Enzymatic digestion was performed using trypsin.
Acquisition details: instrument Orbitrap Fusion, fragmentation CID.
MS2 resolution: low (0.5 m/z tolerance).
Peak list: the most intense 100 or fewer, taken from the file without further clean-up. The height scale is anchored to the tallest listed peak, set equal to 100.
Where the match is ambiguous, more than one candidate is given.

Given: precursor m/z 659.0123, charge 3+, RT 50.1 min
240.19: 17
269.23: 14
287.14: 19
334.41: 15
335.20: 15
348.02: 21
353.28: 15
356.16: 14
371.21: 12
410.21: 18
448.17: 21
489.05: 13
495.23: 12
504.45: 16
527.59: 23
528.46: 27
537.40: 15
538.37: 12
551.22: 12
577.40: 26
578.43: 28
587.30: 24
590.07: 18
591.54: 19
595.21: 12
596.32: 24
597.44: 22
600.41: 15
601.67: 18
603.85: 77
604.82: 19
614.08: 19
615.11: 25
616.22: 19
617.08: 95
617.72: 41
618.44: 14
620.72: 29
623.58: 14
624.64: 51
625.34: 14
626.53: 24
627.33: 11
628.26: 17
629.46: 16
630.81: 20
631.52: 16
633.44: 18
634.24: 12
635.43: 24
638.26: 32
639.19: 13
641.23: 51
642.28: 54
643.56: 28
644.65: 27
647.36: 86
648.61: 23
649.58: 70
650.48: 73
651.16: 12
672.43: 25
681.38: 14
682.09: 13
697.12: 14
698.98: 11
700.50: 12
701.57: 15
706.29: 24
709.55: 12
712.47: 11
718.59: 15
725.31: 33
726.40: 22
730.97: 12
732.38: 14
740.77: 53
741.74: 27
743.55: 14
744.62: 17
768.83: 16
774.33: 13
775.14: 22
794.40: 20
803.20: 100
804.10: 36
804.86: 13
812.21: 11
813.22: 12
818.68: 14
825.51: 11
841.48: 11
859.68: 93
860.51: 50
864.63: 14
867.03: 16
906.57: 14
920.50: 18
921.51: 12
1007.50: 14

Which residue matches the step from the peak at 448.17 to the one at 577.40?
The distance between the peaks is 129.23, which fits the residue mass of glutamate (E), 129.04.

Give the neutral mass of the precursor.
1974.015 Da, found by subtracting 1.00728 from the m/z and multiplying the difference by 3.

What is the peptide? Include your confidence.
EKLGWEPKTSLEELC[Carbamidomethyl]R
Match confidence: almost certain, 99%
Not ruled out: none

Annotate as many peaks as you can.
335.20 y2+, 448.17 y3+, 577.40 y4+, 706.29 y5+, 906.57 y7+, 1007.50 y8+, 504.45 y8++, 617.08 y10++, 681.38 y11++, 803.20 y13++, 859.68 y14++, 371.21 b3+, 635.43 b11++, 596.32 b5-H2O+, 725.31 b6-H2O+, 410.21 b4-H2O+ or y6++

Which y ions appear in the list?
y2, y3, y4, y5, y7, y8, y10, y11, y13 and y14.

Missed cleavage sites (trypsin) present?
2 altogether: after K2 and K8.